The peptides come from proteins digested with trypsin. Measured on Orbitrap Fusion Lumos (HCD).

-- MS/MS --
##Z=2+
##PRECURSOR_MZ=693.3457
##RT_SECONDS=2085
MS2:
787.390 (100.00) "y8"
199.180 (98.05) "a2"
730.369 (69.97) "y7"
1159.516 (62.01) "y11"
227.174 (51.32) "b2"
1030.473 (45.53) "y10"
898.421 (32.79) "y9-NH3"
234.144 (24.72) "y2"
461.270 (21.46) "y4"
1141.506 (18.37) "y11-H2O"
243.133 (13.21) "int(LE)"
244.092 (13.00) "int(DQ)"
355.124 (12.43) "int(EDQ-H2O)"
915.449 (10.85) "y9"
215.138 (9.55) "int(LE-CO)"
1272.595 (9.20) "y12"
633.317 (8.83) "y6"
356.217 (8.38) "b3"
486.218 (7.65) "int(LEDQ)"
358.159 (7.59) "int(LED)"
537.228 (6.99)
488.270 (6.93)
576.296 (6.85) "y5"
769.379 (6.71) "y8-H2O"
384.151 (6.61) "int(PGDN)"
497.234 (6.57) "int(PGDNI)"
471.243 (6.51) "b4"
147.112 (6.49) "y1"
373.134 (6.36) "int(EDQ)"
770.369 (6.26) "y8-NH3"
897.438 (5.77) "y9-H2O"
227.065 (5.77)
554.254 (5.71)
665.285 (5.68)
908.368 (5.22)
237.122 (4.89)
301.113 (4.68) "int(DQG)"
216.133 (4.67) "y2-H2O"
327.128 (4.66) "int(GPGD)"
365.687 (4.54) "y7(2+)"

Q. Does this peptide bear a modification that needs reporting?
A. No, none.

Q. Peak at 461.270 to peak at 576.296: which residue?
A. The gap comes to 115.026. The residue that fits is aspartate (D), residue mass 115.027.

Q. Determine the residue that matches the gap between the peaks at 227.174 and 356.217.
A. Gap of 129.043 observed, consistent with residue mass 129.043 for glutamate (E).

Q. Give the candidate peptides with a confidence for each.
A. LLEDQGPGDNISK - confident, 99%

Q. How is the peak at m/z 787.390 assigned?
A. The peak at m/z 787.390 belongs to y8, i.e. the last 8 residues (GPGDNISK), charge 1+.

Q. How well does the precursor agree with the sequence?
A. Calculation gives m/z 693.3490, hence an error of -4.7 ppm.